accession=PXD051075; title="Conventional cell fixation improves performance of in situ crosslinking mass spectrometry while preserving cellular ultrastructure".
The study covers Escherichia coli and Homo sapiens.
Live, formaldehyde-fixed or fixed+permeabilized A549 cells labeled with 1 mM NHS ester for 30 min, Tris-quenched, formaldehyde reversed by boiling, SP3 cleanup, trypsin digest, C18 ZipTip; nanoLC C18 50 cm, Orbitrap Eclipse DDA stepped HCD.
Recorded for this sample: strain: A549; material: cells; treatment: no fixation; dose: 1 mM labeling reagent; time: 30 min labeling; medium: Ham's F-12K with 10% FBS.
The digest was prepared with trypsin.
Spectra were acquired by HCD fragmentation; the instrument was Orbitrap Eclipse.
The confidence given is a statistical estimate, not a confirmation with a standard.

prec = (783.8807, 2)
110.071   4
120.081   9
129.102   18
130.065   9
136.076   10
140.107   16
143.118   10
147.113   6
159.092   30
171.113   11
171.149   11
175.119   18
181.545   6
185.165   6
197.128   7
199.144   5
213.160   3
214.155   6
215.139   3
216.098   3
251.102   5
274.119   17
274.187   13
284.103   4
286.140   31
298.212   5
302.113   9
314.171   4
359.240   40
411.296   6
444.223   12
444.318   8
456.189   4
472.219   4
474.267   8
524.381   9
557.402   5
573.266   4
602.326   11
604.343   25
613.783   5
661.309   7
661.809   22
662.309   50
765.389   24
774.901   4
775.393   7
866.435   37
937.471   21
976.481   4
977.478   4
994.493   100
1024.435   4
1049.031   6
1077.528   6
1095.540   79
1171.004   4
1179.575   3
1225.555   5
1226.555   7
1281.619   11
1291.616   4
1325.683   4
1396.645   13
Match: VADWTGATYQDK[Propionyl]R (very likely, 90%)
PTMs: propionylation on K12
Elemental formula: C69H103N19O23
Theoretical neutral mass: 1565.7474 Da
Precursor error: -0.4 ppm
Bonds covered: 11 of 12
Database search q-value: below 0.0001
Source protein: Eukaryotic translation initiation factor 3 subunit D (EIF3D, O15371)
Measured neutral mass: 1565.747 Da
Stretches of unproven order: V1-A2
Matched peaks:
110.071   4 <unknown>
120.081   9 <unknown>
129.102   18 <unknown>
130.065   9 <unknown>
136.076   10 <immonium Y>
140.107   16 <unknown>
143.118   10 <a2>
147.113   6 <unknown>
159.092   30 <immonium W>
171.113   11 <b2>
171.149   11 <unknown>
175.119   18 <y1>
181.545   6 <unknown>
185.165   6 <unknown>
197.128   7 <unknown>
199.144   5 <unknown>
213.160   3 <unknown>
214.155   6 <unknown>
215.139   3 <unknown>
216.098   3 <unknown>
251.102   5 <unknown>
274.119   17 <internal DW-28>
274.187   13 <unknown>
284.103   4 <unknown>
286.140   31 <b3>
298.212   5 <unknown>
302.113   9 <internal DW>
314.171   4 <unknown>
359.240   40 <y2>
411.296   6 <unknown>
444.223   12 <a4>
444.318   8 <unknown>
456.189   4 <unknown>
472.219   4 <b4>
474.267   8 <y3>
524.381   9 <unknown>
557.402   5 <unknown>
573.266   4 <b5>
602.326   11 <y4>
604.343   25 <unknown>
613.783   5 <unknown>
661.309   7 <unknown>
661.809   22 <unknown>
662.309   50 <unknown>
765.389   24 <y5>
774.901   4 <unknown>
775.393   7 <unknown>
866.435   37 <y6>
937.471   21 <y7>
976.481   4 <y8-18>
977.478   4 <y8-18 13C>
994.493   100 <y8>
1024.435   4 <unknown>
1049.031   6 <unknown>
1077.528   6 <y9-18>
1095.540   79 <y9>
1171.004   4 <unknown>
1179.575   3 <unknown>
1225.555   5 <unknown>
1226.555   7 <unknown>
1281.619   11 <y10>
1291.616   4 <unknown>
1325.683   4 <unknown>
1396.645   13 <y11>